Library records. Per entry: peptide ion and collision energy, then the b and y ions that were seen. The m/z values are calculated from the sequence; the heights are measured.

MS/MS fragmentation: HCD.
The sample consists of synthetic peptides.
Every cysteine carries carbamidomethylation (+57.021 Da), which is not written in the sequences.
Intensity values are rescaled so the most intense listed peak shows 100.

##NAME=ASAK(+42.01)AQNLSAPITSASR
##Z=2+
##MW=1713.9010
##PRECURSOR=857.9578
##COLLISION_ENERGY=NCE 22
mz	Relative intensity	label
731.405	100	y7
889.474	80	y9
826.442	41	b8
802.442	40	y8
984.511	30	b10
1116.601	27	y11
1244.659	25	y12
1315.696	25	y13
1002.558	22	y10
400.219	21	b4
471.256	19	b5
521.268	18	y5
743.405	15	y14²⁺
913.474	15	b9
778.923	14	y15²⁺
599.315	13	b6
713.358	12	b7
420.220	11	y4
262.151	8	y2
333.188	7	y3
1194.648	7	b12
175.119	4	y1
1295.695	4	b13
822.439	2	y16²⁺
1382.727	2	b14
1453.765	2	b15
634.352	1	y6
1540.797	1	b16

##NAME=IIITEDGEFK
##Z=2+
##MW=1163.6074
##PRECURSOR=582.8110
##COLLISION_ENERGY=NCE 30
mz	Relative intensity	label
938.447	100	y8
825.362	48	y7
227.175	42	b2
724.315	14	y6
1051.531	11	y9
480.245	9	y4
595.272	8	y5
294.181	7	y2
147.113	4	y1
340.259	3	b3
469.727	2	y8²⁺

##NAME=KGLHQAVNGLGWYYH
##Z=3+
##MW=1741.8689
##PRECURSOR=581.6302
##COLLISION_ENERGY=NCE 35
mz	Relative intensity	label
156.077	100	y1
319.140	30	y2
318.185	24	b6²⁺
725.304	21	y5
282.666	16	b5²⁺
482.203	16	y3
453.251	14	b9²⁺
635.362	14	b6
905.495	10	b9
367.719	6	b7²⁺
734.431	6	b7
424.741	5	b8²⁺
668.283	5	y4
895.410	5	y7
1009.453	4	y8
218.637	3	b4²⁺
838.388	3	y6
299.208	2	b3
848.474	2	b8
1075.601	2	b11
631.344	1	b12²⁺

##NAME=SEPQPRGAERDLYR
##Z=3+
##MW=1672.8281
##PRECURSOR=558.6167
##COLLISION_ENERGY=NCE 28
mz	Relative intensity	label
729.384	100	y12²⁺
612.292	53	b11²⁺
175.119	40	y1
217.082	40	b2
750.365	40	b13²⁺
361.701	33	y5²⁺
451.266	27	y3
554.778	13	b10²⁺
566.293	7	y4
616.828	7	y10²⁺
668.834	7	b12²⁺
952.448	7	b9

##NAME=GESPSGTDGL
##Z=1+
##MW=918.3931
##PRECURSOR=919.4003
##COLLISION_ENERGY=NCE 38
mz	Relative intensity	label
458.188	100	b5
274.103	57	b3
646.304	56	y7
187.071	43	b2
304.150	23	y3
189.123	18	y2
515.210	15	b6
549.251	12	y6
462.219	11	y5
132.102	9	y1
405.198	9	y4
733.336	6	y8
616.257	5	b7
371.156	3	b4

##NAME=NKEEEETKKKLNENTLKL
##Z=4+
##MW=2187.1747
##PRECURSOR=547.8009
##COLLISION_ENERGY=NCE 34
mz	Relative intensity	label
260.197	100	y2
132.102	97	y1
605.974	42	b15³⁺
643.669	37	b16³⁺
908.458	28	b15²⁺
372.188	25	b3
243.145	23	b2
649.353	22	y16³⁺
717.414	18	y6
477.296	16	y12³⁺
373.281	15	y3
501.230	13	b4
588.372	12	y5
600.869	12	y10²⁺
630.273	11	b5
831.457	11	y7
474.329	10	y4
686.367	10	b17³⁺
622.828	9	b10²⁺
715.440	9	y12²⁺
944.541	9	y8
187.144	8	y3²⁺
759.316	8	b6
800.912	8	b13²⁺
572.292	7	b14³⁺
692.051	7	y17³⁺
857.934	7	b14²⁺
534.277	6	b13³⁺
965.000	6	b16²⁺
491.263	5	b12³⁺
443.614	4	y11³⁺

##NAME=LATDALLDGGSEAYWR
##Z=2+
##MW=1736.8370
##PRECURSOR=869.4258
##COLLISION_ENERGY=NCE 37
mz	Relative intensity	label
925.416	100	y8
1040.443	67	y9
1153.527	53	y10
185.128	49	b2
175.119	38	y1
595.299	32	y4
401.203	28	b4
472.240	25	b5
1266.611	21	y11
361.198	17	y2
524.262	12	y3
868.395	11	y7
286.176	8	b3
1337.648	8	y12
811.373	7	y6
585.324	6	b6
724.341	6	y5
1452.675	5	y13
1553.723	2	y14

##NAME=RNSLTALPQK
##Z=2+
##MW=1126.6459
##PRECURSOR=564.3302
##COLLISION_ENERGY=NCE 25
mz	Relative intensity	label
756.436	100	b7
372.224	68	y3
981.548	16	b9
643.352	11	b6
147.113	9	y1
485.308	5	y4
378.722	3	b7²⁺
572.315	3	b5
427.248	2	b8²⁺
971.552	2	y9
275.171	1	y2
322.180	1	b6²⁺
471.267	1	b4
657.393	1	y6

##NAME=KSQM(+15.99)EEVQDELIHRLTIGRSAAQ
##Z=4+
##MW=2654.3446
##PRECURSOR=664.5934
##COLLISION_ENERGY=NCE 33
mz	Relative intensity	label
840.463	100	y15²⁺
661.886	81	y12²⁺
605.344	68	y11²⁺
718.428	59	y13²⁺
749.313	55	b6
782.950	47	y14²⁺
904.492	44	y16²⁺
848.382	30	b7
620.271	25	b5
147.076	23	y1
375.160	22	b6²⁺
536.815	13	y10²⁺
310.639	9	b5²⁺
954.026	9	y17²⁺
589.305	8	y6
702.389	8	y7
491.228	7	b4
344.193	6	b3
441.593	6	y12³⁺
560.644	6	y15³⁺
803.437	6	y8
424.695	5	b7²⁺
546.237	5	b9²⁺
216.134	4	b2
403.899	4	y11³⁺
479.288	4	y13³⁺
522.302	4	y14³⁺
603.331	4	y16³⁺
218.114	3	y2
610.759	3	b10²⁺
636.353	3	y17³⁺
837.099	3	b22³⁺
916.521	3	y9
976.440	3	b8
1091.467	3	b9
246.118	2	b4²⁺
488.724	2	b8²⁺
580.618	2	b14³⁺
667.301	2	b11²⁺
843.091	2	y22³⁺
1018.548	2	y18²⁺
1220.510	2	b10
651.995	1	b16³⁺
771.394	1	y20³⁺
814.080	1	y21³⁺
1083.069	1	y19²⁺

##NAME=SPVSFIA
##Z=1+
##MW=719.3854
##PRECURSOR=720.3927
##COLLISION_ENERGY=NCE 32
mz	Relative intensity	label
284.160	100	b3
371.193	85	b4
185.092	60	b2
518.261	55	b5
203.139	28	y2
631.345	22	b6

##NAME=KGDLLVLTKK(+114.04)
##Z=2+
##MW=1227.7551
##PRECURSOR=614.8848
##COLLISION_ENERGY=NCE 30
mz	Relative intensity	label
603.382	100	y4
261.156	96	y1
702.451	95	y5
490.298	70	y3
389.251	55	y2
626.387	54	b6
815.535	50	y6
527.319	45	b5
1100.667	44	y9
739.471	38	b7
301.151	37	b3
968.614	32	b9
414.235	30	b4
840.519	25	b8
928.619	24	y7
1043.646	19	y8
186.124	11	b2

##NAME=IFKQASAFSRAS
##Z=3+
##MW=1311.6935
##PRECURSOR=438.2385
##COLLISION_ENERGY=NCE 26
mz	Relative intensity	label
567.289	100	y5
600.312	97	y11²⁺
420.220	71	y4
526.778	70	y10²⁺
638.326	58	y6
924.453	44	y9
796.395	31	y8
725.358	30	y7
284.148	17	y5²⁺
746.420	9	b7
261.160	7	b2
338.195	6	b6²⁺
675.382	6	b6
333.188	5	y3
106.050	4	y1
517.313	4	b4
588.350	4	b5
294.679	2	b5²⁺
319.666	2	y6²⁺
373.713	2	b7²⁺
462.730	2	y9²⁺